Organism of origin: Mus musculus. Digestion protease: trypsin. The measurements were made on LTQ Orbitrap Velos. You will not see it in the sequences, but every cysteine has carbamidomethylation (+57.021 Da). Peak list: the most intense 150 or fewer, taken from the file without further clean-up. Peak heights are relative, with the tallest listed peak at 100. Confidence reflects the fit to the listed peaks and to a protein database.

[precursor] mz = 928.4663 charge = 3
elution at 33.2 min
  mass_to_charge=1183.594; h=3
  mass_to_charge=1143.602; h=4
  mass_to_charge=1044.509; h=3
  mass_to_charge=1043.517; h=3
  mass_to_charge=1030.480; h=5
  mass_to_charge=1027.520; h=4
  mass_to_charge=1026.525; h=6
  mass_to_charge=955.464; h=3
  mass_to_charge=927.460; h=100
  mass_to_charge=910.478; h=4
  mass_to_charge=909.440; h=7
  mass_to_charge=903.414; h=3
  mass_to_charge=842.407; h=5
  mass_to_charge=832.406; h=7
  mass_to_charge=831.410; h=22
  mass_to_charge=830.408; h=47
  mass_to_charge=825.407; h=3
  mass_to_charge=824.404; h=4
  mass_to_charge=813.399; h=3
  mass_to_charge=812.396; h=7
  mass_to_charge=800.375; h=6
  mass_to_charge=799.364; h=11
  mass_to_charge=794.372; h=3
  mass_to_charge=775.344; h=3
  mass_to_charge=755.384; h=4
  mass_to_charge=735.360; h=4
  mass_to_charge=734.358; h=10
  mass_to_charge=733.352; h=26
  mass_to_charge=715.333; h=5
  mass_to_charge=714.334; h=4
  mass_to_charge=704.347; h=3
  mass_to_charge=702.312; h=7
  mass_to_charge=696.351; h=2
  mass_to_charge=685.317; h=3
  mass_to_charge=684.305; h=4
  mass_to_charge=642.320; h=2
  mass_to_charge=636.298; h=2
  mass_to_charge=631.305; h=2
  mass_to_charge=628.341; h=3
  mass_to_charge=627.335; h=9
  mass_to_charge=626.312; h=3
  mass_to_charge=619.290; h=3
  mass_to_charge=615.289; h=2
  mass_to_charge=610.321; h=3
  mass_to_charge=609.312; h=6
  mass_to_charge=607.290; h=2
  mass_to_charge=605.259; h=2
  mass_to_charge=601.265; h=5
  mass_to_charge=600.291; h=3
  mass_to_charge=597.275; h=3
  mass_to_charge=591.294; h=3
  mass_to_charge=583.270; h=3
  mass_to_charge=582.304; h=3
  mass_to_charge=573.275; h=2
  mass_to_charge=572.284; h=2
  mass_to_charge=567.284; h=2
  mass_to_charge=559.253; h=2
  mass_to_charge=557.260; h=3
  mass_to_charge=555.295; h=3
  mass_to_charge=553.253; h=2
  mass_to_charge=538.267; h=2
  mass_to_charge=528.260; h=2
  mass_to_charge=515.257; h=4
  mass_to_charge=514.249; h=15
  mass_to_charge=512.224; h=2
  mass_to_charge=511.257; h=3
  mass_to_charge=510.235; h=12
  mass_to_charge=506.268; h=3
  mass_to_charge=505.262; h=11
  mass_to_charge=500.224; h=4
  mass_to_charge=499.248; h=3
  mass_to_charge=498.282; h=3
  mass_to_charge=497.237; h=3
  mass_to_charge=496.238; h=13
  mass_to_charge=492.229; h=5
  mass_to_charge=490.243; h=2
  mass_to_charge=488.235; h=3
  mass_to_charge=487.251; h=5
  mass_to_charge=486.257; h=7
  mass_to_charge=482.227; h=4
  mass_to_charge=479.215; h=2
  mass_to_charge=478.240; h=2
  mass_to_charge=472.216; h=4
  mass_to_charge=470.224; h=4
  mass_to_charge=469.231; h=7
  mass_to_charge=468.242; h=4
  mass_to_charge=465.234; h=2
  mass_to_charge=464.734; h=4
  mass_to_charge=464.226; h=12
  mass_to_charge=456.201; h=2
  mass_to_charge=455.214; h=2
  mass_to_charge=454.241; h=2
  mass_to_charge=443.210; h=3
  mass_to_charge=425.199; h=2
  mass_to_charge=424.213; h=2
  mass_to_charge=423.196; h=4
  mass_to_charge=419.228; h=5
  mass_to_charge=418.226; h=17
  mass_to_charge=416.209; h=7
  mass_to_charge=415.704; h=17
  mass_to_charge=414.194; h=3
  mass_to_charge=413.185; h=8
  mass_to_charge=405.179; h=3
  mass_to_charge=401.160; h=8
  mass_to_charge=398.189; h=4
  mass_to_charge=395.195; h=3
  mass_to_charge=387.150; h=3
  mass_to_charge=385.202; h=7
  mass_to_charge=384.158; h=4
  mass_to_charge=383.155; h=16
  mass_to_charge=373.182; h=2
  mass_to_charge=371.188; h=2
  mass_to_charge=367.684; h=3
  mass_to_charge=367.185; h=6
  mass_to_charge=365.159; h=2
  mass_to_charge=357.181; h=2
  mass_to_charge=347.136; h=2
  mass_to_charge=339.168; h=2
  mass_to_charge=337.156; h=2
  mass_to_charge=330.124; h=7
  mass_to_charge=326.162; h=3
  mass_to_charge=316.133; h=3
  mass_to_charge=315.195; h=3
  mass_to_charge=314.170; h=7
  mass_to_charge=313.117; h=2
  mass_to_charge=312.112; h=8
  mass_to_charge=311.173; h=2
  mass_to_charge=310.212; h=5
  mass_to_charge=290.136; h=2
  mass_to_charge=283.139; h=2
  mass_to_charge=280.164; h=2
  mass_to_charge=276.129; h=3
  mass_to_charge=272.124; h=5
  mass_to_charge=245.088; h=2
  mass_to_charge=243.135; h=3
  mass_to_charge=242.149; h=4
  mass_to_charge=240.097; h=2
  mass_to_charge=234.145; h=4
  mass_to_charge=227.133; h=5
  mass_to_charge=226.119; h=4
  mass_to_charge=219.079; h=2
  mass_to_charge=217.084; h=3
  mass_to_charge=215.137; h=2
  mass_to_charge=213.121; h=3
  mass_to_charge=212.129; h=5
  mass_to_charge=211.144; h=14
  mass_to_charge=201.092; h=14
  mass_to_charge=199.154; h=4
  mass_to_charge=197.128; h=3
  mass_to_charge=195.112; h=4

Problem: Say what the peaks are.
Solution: y2 +SK (234.15), y4 +PS (418.23), y5 +S (505.26), y6 +M (636.30), y7 +P (733.35), y7++ (367.19), y8 +P (830.41), y8++ (415.70), y9++ +P (464.23), y10 +V (1026.53), b3 +EAE (330.12), b4 +A (401.16), b5 +L (514.25), b6 +L (627.34), b7 +Q (755.38), b8 +S (842.41), b10 +MG (1030.48), y5-H2O (487.25), y5-NH3 (488.24), y7-H2O (715.33), y8-H2O (812.40), y9-H2O (909.44), y23-NH3++ (1183.59), b3-H2O (312.11), b4-H2O (383.16), b5-H2O (496.24), b6-H2O (609.31), b8-H2O (824.40), b9-H2O (955.46), a5 (486.26), internal PP (195.11), internal VP (197.13), internal PI (211.14), internal LT (215.14), internal SM (219.08), internal LQ (242.15), internal AEA (272.12), internal PIV (310.21), internal EAL (314.17), internal PMS (316.13), internal QSM (347.14), internal PPMS (413.19), internal PPPMS (510.24), internal PPPMSP (607.29), b3-H2O M+1 (313.12), y7++ M+1 (367.68), b4-H2O M+1 (384.16), y8++ M+1 (416.21), y4 M+1 (419.23), b5-H2O M+1 (497.24), y5 M+1 (506.27), b5 M+1 (515.26), b6 M+1 (628.34), y7 M+1 (734.36), y7 M+2 (735.36), y8-H2O M+1 (813.40), b8-H2O M+1 (825.41), y8 M+1 (831.41), y8 M+2 (832.41), y10 M+1 (1027.52)

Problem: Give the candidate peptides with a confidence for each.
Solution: EAEALLQSMGLTTDSPIVPPPMSPSSK
Confidence in the match: secure, 99%